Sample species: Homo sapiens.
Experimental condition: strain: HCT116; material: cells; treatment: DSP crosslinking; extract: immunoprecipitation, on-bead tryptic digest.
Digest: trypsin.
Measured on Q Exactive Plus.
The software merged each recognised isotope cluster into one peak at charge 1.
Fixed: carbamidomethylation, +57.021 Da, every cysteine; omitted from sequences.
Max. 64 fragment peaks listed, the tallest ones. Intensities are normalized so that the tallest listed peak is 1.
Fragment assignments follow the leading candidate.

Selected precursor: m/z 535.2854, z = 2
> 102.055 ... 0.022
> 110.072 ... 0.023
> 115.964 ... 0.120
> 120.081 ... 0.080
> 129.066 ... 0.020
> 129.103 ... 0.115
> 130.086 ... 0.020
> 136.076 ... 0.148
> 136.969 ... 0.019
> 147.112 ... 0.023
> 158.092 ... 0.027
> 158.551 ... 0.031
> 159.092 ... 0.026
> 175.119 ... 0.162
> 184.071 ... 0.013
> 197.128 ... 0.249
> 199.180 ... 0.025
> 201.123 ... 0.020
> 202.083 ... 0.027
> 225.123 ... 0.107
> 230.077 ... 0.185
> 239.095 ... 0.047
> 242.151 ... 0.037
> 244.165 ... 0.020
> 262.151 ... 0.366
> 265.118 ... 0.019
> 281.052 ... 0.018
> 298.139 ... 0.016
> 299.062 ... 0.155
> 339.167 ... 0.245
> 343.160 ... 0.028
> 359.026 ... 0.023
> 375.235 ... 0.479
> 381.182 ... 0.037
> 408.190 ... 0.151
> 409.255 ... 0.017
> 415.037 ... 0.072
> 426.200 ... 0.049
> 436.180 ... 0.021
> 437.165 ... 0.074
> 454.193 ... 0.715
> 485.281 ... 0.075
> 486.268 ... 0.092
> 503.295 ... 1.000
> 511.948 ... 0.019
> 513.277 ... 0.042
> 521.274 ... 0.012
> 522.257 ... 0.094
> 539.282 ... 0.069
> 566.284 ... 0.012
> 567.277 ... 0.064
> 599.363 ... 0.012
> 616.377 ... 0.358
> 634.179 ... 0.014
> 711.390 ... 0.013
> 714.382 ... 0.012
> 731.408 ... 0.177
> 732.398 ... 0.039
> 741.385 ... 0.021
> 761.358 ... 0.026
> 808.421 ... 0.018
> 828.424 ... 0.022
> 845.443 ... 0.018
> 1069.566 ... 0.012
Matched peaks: 158.092 = y1-NH3+, 175.119 = y1+, 197.128 = a2+, 201.123 = LS internal, 202.083 = ND-CO internal, 225.123 = b2+, 230.077 = ND internal, 242.151 = IQ internal, 262.151 = y2+, 339.167 = b3+, 343.160 = IND internal, 375.235 = y3+, 426.200 = a4+, 436.180 = b4-H2O+, 437.165 = b4-NH3+, 454.193 = b4+, 485.281 = y4-H2O+, 486.268 = y4-NH3+, 503.295 = y4+, 539.282 = a5+, 567.277 = b5+, 616.377 = y5+, 714.382 = y6-NH3+, 731.408 = y6+, 808.421 = b7+, 828.424 = y7-NH3+, 845.443 = y7+, 1069.566 = precursor+
Sequence: [Gln->pyro-Glu]-QINDIQLSR
How sure: secure, 99%
Modifications: cyclisation to pyroglutamate on the N-terminus; Formula: C45H76N14O16; Theoretical neutral mass: 1068.5564 Da; Matched intensity: 75%; Backbone bonds with an ion: 7 of 8; From protein: Eukaryotic translation initiation factor 3 subunit I (EIF3I, Q13347); Position in protein: 190-198; Protein's organism: Homo sapiens